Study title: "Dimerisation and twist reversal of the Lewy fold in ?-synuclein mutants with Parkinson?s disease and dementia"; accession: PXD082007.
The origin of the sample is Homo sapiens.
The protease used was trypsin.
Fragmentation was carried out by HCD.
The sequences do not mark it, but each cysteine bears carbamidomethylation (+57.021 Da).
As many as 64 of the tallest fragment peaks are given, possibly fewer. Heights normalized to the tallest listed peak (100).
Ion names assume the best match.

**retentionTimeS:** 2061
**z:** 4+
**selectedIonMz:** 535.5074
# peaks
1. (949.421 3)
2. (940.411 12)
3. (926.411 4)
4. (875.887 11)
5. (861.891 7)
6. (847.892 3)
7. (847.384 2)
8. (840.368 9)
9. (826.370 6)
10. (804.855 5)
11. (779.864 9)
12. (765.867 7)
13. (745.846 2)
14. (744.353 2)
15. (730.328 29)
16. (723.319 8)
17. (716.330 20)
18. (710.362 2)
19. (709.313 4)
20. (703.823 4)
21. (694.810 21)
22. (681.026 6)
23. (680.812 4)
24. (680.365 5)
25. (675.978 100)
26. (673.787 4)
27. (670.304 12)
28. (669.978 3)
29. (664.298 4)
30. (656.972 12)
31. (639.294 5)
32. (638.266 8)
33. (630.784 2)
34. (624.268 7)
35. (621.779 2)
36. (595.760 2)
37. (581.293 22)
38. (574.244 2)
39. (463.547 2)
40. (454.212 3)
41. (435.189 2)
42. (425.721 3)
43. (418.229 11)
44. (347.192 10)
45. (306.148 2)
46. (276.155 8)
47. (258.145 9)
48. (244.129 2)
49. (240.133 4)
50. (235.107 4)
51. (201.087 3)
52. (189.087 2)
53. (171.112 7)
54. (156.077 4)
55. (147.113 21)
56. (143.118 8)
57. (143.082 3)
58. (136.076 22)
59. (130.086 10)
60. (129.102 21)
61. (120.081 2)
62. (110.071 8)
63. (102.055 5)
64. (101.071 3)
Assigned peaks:
immonium Q	101.071
immonium E	102.055
y1-18	129.102
y1-17	130.086
immonium Y	136.076
internal AA	143.082
a2	143.118
y1	147.113
b2	171.112
internal AE	201.087
internal YA	235.107
y2-18	258.145
y2	276.155
y3	347.192
y4	418.229
internal YAAE	435.189
b12(3+)	463.547
y5	581.293
b11-18(2+)	621.779
b11(2+)	630.784
y17(3+)	656.972
y18(3+)	675.978
y6	680.365
b12(2+)	694.810
b13(2+)	730.328
b14(2+)	779.864
b8-17	840.368
Candidates:
1) IGGSERCPRCSQAVYAAEK (near certain, 99%)
Modifications: only the fixed ones
Chemical formula: C87H143N29O30S2
Mass error: +0.4 ppm
Share of listed intensity explained: 66%
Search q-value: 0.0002
From protein: Cysteine and glycine-rich protein 1 (CSRP1, P21291)
Species: Homo sapiens
Observed mass: 2138.000 Da